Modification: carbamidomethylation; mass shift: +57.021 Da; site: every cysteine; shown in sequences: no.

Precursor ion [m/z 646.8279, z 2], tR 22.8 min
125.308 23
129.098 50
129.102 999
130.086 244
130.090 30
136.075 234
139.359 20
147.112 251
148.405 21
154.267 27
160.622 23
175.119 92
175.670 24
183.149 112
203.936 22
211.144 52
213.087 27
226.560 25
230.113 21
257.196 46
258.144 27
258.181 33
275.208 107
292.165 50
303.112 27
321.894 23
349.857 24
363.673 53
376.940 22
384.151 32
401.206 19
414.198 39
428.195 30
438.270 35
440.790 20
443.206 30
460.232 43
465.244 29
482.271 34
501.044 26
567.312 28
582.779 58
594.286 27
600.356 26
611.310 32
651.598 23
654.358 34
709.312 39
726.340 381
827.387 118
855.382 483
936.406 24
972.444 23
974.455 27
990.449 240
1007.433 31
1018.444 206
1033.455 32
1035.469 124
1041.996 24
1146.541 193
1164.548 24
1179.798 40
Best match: (+26.02)-IADREDEYKK
Reliability: probable, 90%
Explained intensity: 77%; Bonds covered: 7 of 9; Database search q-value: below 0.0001; Protein: Splicing factor 3B subunit 1 (SF3B1, O75533); Precursor neutral mass: 1291.641 Da; Order not fixed by the main ion series: I1-A2, D3-R4
Peak annotations: 129.10: y1-H2O; 855.38: b7; 726.34: b6; 147.11: y1; 130.09: y1-NH3; 990.45: a8; 136.08: imm Y; 1018.44: b8; 1146.54: b9; 827.39: a7; 183.15: a2; 275.21: y2; 363.67: b6^2; 211.14: b2; 292.17: int YK; 257.20: y2-H2O; 709.31: b6-NH3; 438.27: y3; 482.27: b4; 258.18: y2-NH3; 611.31: b5; 428.20: b7^2; 465.24: b4-NH3; 567.31: y4; 594.29: b5-NH3

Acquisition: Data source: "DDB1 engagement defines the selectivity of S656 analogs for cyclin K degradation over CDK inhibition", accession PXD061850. The analysed material came from Homo sapiens. Sample conditions: strain: OCI-AML5; material: cells. Proteolysis: trypsin. Measured on Q Exactive HF (HCD).